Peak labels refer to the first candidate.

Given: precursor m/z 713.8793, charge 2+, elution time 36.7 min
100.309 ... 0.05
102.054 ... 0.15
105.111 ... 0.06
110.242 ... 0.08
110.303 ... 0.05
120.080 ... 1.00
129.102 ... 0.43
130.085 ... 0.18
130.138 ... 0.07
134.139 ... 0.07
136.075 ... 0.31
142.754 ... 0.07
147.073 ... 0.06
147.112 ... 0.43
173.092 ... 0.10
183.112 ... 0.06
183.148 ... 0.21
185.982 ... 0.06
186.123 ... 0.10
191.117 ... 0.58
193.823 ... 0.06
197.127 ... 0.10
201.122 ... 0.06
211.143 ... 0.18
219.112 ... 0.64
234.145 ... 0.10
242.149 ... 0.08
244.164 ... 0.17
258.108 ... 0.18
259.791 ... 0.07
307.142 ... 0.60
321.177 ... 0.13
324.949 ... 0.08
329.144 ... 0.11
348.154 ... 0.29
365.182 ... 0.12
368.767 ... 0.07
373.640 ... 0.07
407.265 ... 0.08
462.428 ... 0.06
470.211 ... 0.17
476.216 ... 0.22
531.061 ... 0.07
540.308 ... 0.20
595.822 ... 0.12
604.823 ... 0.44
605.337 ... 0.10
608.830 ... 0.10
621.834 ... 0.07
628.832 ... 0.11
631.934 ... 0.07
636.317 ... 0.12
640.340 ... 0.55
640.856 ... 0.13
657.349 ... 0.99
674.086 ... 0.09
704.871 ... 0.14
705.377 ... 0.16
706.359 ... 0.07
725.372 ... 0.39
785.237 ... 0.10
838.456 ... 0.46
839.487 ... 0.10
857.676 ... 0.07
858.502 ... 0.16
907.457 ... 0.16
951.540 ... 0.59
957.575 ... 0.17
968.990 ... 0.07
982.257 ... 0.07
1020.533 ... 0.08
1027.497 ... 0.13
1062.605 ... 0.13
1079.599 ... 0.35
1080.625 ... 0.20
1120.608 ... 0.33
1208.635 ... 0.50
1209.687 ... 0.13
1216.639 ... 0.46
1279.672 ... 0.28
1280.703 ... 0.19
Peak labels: y1 +K = 147.112, y2 +C(+57.02) = 307.142, y5 +RVY = 725.372, y6 +I = 838.456, y7 +L = 951.540, y8 +Q = 1079.599, y8++ = 540.308, y9 +E = 1208.635, y9++ = 604.823, y10 +A = 1279.672, y10++ = 640.340, b2 +FA = 219.112, b3 +E = 348.154, b4 +Q = 476.216, b9 = 1120.608, y1-H2O = 129.102, y1-NH3 = 130.085, y9-H2O++ = 595.822, a2 = 191.117, precursor-H2O++ = 704.871, internal QL = 242.149, internal EQ = 258.108, internal AEQ = 329.144, immonium E = 102.054, immonium F = 120.080, immonium Y = 136.075, precursor-H2O++ M+1 = 705.377
Potential peptides: {"FAEQLIRVYC(+57.02)K": "99%"}
Mods: carbamidomethylation on C10
Theoretical neutral mass: 1425.7439 Da
Mass error: +0.1 ppm
Intensity explained: 59%
Precursor neutral mass: 1425.744 Da
Stretches of unproven order: R7-Y9

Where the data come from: The sample analysed here came from Homo sapiens. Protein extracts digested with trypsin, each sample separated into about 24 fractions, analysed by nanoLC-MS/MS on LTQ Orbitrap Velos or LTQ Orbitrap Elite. The protease used was trypsin. Fragmented by HCD.